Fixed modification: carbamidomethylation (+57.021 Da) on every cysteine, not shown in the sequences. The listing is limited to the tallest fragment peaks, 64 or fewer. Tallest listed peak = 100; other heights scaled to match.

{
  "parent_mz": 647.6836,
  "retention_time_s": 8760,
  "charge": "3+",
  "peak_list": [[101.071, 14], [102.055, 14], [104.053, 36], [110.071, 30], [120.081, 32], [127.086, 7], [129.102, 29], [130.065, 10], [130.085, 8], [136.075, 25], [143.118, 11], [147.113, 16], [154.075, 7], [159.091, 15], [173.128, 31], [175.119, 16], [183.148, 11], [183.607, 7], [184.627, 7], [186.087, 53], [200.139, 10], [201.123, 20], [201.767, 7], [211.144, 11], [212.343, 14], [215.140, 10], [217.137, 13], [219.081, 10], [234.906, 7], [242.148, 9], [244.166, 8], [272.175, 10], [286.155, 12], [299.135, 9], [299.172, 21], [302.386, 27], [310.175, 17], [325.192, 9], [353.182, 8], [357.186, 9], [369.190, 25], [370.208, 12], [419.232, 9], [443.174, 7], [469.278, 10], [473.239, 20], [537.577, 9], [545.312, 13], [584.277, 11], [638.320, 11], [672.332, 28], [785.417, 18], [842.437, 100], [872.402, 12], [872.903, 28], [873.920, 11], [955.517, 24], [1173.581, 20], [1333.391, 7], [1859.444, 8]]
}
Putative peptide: ANLAVWLSMIGLAQYYK
ID confidence: secure, 99%
Next best: none close
Modified residues: none | Molecular formula: C92H141N21O23S | Monoisotopic mass: 1940.0230 Da | Mass error: +3.1 ppm | Matched intensity: 59% | Bonds covered: 12 of 16
Peak labels: 101.07 imm Q | 104.05 imm M | 129.10 y1-H2O | 130.09 y1-NH3 | 136.08 imm Y | 147.11 y1 | 159.09 imm W | 173.13 internal-LS-CO | 186.09 b2 | 201.12 internal-LS | 219.08 internal-SM | 242.15 internal-GLA | 286.16 internal-VW | 299.17 b3 | 310.18 y2 | 353.18 b4-NH3 | 357.19 internal-AVW | 370.21 b4 | 469.28 b5 | 473.24 y3 | 584.28 y4-NH3 | 638.32 b6-NH3 | 672.33 y5 | 785.42 y6 | 842.44 y7 | 955.52 y8 | 1173.58 y10

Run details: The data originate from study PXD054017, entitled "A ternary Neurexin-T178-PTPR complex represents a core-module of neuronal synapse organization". Species in the dataset: Mus musculus and Rattus norvegicus. Recorded for this sample: material: brain membrane fraction; treatment: none (input membranes); method: Q Exactive HF-X, HCD top25. Digestion of the proteins employed trypsin. The fragments were produced by HCD.